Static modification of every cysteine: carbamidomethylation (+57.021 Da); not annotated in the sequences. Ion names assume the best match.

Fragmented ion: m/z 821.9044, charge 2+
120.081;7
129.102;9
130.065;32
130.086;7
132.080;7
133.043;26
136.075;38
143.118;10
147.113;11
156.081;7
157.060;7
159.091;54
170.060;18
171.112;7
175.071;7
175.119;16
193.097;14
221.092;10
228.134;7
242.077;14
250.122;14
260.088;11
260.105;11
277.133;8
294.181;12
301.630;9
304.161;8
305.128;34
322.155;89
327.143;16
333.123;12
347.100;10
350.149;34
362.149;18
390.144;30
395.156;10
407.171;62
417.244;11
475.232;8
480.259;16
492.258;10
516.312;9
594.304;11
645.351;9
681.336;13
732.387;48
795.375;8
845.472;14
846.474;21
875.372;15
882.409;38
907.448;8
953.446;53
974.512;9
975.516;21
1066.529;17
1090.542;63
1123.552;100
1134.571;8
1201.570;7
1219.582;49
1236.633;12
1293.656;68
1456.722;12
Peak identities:
* 120.081 = imm. F
* 129.102 = y1-H2O
* 130.086 = y1-NH3
* 136.075 = imm. Y
* 143.118 = int GI-CO
* 147.113 = y1
* 159.091 = imm. W
* 171.112 = int GI
* 193.097 = int YG-CO
* 221.092 = int YG
* 228.134 = int GIG
* 294.181 = y2
* 322.155 = a2
* 350.149 = b2
* 407.171 = b3
* 480.259 = y3
* 594.304 = y4
* 681.336 = y5
* 795.375 = y6
* 882.409 = y7
* 953.446 = y8
* 1066.529 = y9
* 1123.552 = y10
* 1236.633 = y11
* 1293.656 = y12
* 1456.722 = y13
Interpretation: WYGIGLASNSNWFK [99%]
Modified residues: none
Chemical formula: C79H107N19O20
Theoretical neutral mass: 1641.7940 Da
Error: +0.2 ppm
Cleavages seen: 13 of 13
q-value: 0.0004
Precursor neutral mass: 1641.794 Da

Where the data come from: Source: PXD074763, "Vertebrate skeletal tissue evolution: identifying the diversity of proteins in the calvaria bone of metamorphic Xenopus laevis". Derived from Xenopus laevis. The sample: material: calvaria bone (frontoparietal); time: stage NF60 (metamorphic tadpole). The protease used was trypsin. Acquired on Q Exactive HF-X. Note that fragments of known charge are reported as if singly charged.